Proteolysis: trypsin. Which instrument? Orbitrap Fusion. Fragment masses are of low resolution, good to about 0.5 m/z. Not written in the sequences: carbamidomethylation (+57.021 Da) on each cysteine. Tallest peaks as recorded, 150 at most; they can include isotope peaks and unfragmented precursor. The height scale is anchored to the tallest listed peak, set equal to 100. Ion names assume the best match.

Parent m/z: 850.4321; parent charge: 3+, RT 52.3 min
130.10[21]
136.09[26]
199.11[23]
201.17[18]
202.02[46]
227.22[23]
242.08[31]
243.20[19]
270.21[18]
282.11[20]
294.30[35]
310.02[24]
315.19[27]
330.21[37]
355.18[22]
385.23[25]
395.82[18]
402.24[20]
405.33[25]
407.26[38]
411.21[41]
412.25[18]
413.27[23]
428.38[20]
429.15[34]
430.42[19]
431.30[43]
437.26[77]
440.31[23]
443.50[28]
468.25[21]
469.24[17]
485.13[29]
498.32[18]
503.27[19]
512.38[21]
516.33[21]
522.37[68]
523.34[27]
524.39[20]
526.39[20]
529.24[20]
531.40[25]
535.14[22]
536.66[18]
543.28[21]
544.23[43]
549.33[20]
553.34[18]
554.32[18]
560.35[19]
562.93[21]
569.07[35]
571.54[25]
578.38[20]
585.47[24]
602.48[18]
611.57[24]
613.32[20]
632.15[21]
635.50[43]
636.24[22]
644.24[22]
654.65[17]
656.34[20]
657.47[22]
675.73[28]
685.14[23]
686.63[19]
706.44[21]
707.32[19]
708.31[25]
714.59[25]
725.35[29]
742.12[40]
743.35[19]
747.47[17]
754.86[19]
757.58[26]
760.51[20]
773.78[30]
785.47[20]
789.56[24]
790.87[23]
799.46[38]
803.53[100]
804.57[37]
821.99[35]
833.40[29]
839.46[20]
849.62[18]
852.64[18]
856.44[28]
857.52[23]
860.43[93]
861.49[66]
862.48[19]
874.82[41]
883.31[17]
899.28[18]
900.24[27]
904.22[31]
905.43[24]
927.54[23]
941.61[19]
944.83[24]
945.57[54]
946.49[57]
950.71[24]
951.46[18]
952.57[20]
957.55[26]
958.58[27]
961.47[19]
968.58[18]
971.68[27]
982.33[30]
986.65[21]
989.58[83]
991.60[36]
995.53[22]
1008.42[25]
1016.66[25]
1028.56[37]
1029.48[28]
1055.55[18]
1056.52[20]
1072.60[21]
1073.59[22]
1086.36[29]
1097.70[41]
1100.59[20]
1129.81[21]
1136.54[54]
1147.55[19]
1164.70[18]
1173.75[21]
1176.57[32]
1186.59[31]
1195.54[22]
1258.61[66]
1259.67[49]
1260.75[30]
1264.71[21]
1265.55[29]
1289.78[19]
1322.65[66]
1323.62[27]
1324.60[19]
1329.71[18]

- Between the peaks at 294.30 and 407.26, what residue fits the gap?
  Difference 112.96, in line with leucine or isoleucine (L/I) (residue mass 113.08).

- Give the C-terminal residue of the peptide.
  The residue is lysine (K).

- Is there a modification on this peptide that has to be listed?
  Yes, the peptide bears oxidation on M14.

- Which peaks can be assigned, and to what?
  202.02 b2+
294.30 y2+
315.19 b3+
407.26 y3+
522.37 y4+
523.34 y4+ isotope
544.23 b5+
569.07 y10++
613.32 b6-H2O+
635.50 y5+
706.44 y6+
803.53 y7+
804.57 y7+ isotope
860.43 y8+
861.49 y8+ isotope
986.65 b9+
989.58 y9+
1136.54 y10+
1265.55 y11+
1322.65 y12+
1323.62 y12+ isotope

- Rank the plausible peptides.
  SNLQTSELLQIGEM(+15.99)EGPALDLFK (confidence 0.99)

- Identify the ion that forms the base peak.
  Peak at m/z 803.53, assigned y7+: the last 7 residues (PALDLFK), charge 1+.

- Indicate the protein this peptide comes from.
  Signal recognition particle subunit SRP68 (At5g61970, A0A654GEA1), residues 224 to 246 (shared; other genes: 1).

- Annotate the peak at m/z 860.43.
  m/z: 860.43 | Ion: y8+ | Description: the last 8 residues (GPALDLFK), charge 1+